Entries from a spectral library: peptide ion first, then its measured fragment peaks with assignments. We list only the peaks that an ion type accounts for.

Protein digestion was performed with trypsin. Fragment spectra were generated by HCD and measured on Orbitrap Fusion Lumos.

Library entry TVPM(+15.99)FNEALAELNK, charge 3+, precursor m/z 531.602
147.112 ... 67 (y1+)
173.128 ... 1000 (a2+)
201.122 ... 273 (b2+)
244.128 ... 96 (y2-NH3+)
261.155 ... 296 (y2+)
314.170 ... 145 (int. EAL)
374.238 ... 287 (y3+)
392.162 ... 138 (int. PM(+15.99)F)
485.270 ... 67 (y4-H2O+)
503.280 ... 262 (y4+)
506.205 ... 265 (int. PM(+15.99)FN)
574.317 ... 866 (y5+)
635.246 ... 568 (int. PM(+15.99)FNE)
664.841 ... 69 (y12-CH4SO++)
665.345 ... 81 (y12-CH4SO++ isotope)
687.400 ... 485 (y6+)
696.841 ... 126 (y12++)
706.283 ... 229 (int. PM(+15.99)FNEA)
758.436 ... 230 (y7+)
835.362 ... 88 (b7+)
888.385 ... 70 (b8-H2O+)
906.401 ... 64 (b8+)
1148.587 ... 131 (y10+)
Confidence in the match: 0.99